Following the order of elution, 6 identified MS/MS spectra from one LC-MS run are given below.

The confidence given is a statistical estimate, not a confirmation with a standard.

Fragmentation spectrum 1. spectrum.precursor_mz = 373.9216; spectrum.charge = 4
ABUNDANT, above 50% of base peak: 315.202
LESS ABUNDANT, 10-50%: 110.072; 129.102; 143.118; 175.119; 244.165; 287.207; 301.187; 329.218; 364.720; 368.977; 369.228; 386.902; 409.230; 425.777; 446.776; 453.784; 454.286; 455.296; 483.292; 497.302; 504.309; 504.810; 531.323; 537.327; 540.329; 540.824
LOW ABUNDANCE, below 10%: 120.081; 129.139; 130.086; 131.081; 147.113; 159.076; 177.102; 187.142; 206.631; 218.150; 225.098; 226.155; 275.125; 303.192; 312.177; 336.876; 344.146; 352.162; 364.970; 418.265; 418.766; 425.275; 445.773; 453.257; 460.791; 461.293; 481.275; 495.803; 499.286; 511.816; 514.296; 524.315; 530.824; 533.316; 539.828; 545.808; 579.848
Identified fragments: 147.113 -> y(1) +K, 218.150 -> y(2) +A, 225.098 -> b(2) +SH, 352.162 -> b(6)(2+), 129.102 -> y(1)-H2O, 130.086 -> y(1)-NH3, 344.146 -> b(3)-H2O, 110.072 -> immonium H, 120.081 -> immonium F
Ranking: {"SHHHGFDADRDAK": "90%"}
Precursor mass error: -2.0 ppm
Stretches of unproven order: S1-H2, H3-F6, D7-D11

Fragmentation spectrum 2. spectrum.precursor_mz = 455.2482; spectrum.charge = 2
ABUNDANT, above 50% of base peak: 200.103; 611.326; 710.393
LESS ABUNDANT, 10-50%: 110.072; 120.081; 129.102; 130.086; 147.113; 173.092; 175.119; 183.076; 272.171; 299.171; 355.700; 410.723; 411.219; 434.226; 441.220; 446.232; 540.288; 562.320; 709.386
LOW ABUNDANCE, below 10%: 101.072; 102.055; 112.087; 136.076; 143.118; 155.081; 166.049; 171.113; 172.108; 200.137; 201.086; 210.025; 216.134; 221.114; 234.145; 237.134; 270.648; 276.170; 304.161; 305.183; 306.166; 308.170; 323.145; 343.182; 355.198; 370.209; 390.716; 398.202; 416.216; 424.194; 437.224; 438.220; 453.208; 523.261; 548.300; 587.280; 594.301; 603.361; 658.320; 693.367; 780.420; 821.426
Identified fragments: 175.119 -> y(1) +R, 304.161 -> y(2) +E, 441.220 -> y(3) +H, 540.288 -> y(4) +V, 270.648 -> y(4)(2+), 611.326 -> y(5) +A, 306.166 -> y(5)(2+), 710.393 -> y(6) +V, 355.700 -> y(6)(2+), 200.103 -> b(2) +AQ, 299.171 -> b(3) +V, 370.209 -> b(4) +A, 424.194 -> y(3)-NH3, 523.261 -> y(4)-NH3, 594.301 -> y(5)-NH3, 693.367 -> y(6)-NH3, 821.426 -> y(7)-NH3, 410.723 -> y(7)-H2O(2+), 411.219 -> y(7)-NH3(2+), 183.076 -> b(2)-NH3, 172.108 -> a(2), 143.118 -> internal VA-CO, 171.113 -> internal VA, 237.134 -> internal VH, 308.170 -> internal AVH, 101.072 -> immonium Q, 102.055 -> immonium E, 110.072 -> immonium H, 112.087 -> immonium R-NH3
Ranking: {"AQVAVHER": "99%"}
Precursor mass error: -1.1 ppm
Stretches of unproven order: A1-Q2

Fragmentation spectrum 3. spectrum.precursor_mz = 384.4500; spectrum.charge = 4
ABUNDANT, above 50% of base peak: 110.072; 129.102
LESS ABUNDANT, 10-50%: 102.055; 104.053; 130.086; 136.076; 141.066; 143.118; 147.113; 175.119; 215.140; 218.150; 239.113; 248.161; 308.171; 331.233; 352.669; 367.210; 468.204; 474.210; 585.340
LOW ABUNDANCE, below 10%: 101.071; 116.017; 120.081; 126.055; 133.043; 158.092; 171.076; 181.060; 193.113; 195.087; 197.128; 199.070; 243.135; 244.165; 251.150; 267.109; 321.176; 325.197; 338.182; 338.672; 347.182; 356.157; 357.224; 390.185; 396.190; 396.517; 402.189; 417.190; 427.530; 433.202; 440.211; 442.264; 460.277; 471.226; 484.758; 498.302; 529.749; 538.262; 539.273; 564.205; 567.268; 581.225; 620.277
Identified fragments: 147.113 -> y(1) +K, 218.150 -> y(2) +A, 331.233 -> y(3) +L, 460.277 -> y(4) +E, 484.758 -> y(8)(2+), 195.087 -> b(2) +HG, 308.171 -> b(3) +I, 468.204 -> b(4) +C(+57.02), 567.268 -> b(5) +V, 352.669 -> b(6)(2+) +H, 417.190 -> b(7)(2+) +E, 474.210 -> b(8)(2+) +N, 538.262 -> b(9)(2+) +K, 402.189 -> b(10)(3+) +E, 129.102 -> y(1)-H2O, 130.086 -> y(1)-NH3, 442.264 -> y(4)-H2O, 529.749 -> b(9)-NH3(2+), 539.273 -> a(5), 215.140 -> internal EL-CO, 239.113 -> internal HE-CO, 243.135 -> internal EL, 267.109 -> internal HE, 102.055 -> immonium E, 110.072 -> immonium H, 133.043 -> immonium C(cam)
Ranking: {"HGIC(+57.02)VHENKELAK": "99%"}
Precursor mass error: -0.8 ppm
Stretches of unproven order: H1-G2

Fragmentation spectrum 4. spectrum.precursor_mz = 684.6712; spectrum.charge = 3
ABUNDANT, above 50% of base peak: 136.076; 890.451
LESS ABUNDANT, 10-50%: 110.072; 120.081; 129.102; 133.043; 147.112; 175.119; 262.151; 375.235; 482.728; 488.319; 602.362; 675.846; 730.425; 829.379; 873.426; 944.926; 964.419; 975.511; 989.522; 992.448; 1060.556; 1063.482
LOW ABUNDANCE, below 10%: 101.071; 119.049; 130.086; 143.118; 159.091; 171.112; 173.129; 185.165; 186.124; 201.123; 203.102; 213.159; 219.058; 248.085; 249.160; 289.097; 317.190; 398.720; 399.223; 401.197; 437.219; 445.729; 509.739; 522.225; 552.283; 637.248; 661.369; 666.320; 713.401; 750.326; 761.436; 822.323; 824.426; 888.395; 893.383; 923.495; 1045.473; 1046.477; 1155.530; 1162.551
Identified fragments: 175.119 -> y(1) +R, 262.151 -> y(2) +S, 375.235 -> y(3) +L, 488.319 -> y(4) +L, 602.362 -> y(5) +N, 730.425 -> y(6) +Q, 890.451 -> y(7) +C(+57.02), 445.729 -> y(7)(2+), 989.522 -> y(8) +V, 1060.556 -> y(9) +A, 201.123 -> b(2) +VT, 666.320 -> b(6), 829.379 -> b(7) +Y, 992.448 -> b(8) +Y, 1063.482 -> b(9) +A, 1162.551 -> b(10) +V, 873.426 -> y(7)-NH3, 437.219 -> y(7)-NH3(2+), 1045.473 -> b(9)-H2O, 173.129 -> a(2), 143.118 -> internal AV-CO, 171.112 -> internal AV, 289.097 -> internal C(+57.02)Q, 101.071 -> immonium Q, 110.072 -> immonium H, 133.043 -> immonium C(cam), 136.076 -> immonium Y, 1046.477 -> b(9)-H2O isotope
Ranking: {"VTVDHNYYAVC(+57.02)QNLLSR": "99%"}
Precursor mass error: +1.1 ppm
Stretches of unproven order: V1-T2, V3-N6

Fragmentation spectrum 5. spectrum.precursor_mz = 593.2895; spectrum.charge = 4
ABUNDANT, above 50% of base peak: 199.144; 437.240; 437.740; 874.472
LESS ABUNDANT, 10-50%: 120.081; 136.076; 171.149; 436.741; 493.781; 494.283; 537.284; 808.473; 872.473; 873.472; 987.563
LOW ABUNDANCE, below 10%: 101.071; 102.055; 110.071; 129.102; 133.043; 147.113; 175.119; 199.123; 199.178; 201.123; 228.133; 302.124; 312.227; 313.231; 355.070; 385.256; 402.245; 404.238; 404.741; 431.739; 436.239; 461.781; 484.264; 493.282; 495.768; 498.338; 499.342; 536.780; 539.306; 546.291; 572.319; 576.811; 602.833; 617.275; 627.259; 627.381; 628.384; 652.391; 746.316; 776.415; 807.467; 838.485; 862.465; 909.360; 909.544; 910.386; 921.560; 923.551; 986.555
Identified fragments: 147.113 -> y(1) +K, 617.275 -> y(4) +FC(+57.02)Y, 746.316 -> y(5) +E, 862.465 -> b(7), 431.739 -> b(7)(2+), 495.768 -> b(8)(2+) +Q, 546.291 -> b(9)(2+) +T, 602.833 -> b(10)(2+) +L, 129.102 -> y(1)-H2O, 537.284 -> b(9)-H2O(2+), 101.071 -> immonium Q, 102.055 -> immonium E, 110.071 -> immonium H, 120.081 -> immonium F, 133.043 -> immonium C(cam), 136.076 -> immonium Y
Ranking: {"LQRPHMVQTLEQYEFC(+57.02)YK": "90%"}
Precursor mass error: -0.3 ppm
Stretches of unproven order: L1-V7, E11-Y13, F15-Y17
Apparently also in the isolation window: VVLPM(+15.99)ELPIR, charge 2, m/z 591.85; its peaks: 175.119 -> y(1), 199.144 -> b(2), 312.227 -> b(3), 385.256 -> y(3), 498.338 -> y(4), 627.381 -> y(5)

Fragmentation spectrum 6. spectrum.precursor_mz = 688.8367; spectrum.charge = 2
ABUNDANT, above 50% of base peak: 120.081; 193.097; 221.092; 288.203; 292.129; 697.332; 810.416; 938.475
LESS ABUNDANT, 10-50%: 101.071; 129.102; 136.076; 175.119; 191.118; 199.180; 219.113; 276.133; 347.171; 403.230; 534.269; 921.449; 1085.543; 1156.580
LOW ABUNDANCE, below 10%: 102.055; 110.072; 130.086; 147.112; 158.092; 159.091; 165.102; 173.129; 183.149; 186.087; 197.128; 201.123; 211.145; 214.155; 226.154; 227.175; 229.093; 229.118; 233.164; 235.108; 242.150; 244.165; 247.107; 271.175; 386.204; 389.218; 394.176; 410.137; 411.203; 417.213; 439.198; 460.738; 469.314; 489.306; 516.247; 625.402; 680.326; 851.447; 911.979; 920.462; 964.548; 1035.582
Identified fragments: 175.119 -> y(1) +R, 288.203 -> y(2) +L, 403.230 -> y(3) +D, 534.269 -> y(4) +M, 697.332 -> y(5) +Y, 810.416 -> y(6) +I, 938.475 -> y(7) +Q, 1085.543 -> y(8) +F, 1156.580 -> y(9) +A, 221.092 -> b(2) +GY, 292.129 -> b(3) +A, 439.198 -> b(4) +F, 158.092 -> y(1)-NH3, 271.175 -> y(2)-NH3, 386.204 -> y(3)-NH3, 920.462 -> y(7)-H2O, 921.449 -> y(7)-NH3, 460.738 -> y(7)-H2O(2+), 193.097 -> a(2), 411.203 -> a(4), 680.326 -> parent-NH3(2+), 191.118 -> internal AF-CO, 201.123 -> internal DL-CO, 214.155 -> internal QI-CO, 219.113 -> internal AF, 229.118 -> internal DL, 235.108 -> internal YA, 242.150 -> internal QI, 276.133 -> internal FQ, 347.171 -> internal AFQ, 389.218 -> internal FQI, 410.137 -> internal YMD, 101.071 -> immonium Q, 120.081 -> immonium F, 136.076 -> immonium Y
Ranking: {"GYAFQIYMDLR": "99%"}
Precursor mass error: -0.4 ppm
Stretches of unproven order: G1-Y2

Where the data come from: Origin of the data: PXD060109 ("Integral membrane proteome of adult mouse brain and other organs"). Taxonomy: Mus musculus. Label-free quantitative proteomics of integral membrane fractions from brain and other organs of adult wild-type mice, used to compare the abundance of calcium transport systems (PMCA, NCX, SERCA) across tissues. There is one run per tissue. Sample conditions: genotype: wild type; material: intestine; extract: integral membrane fraction (carbonate-extracted); time: adult. Digested with trypsin.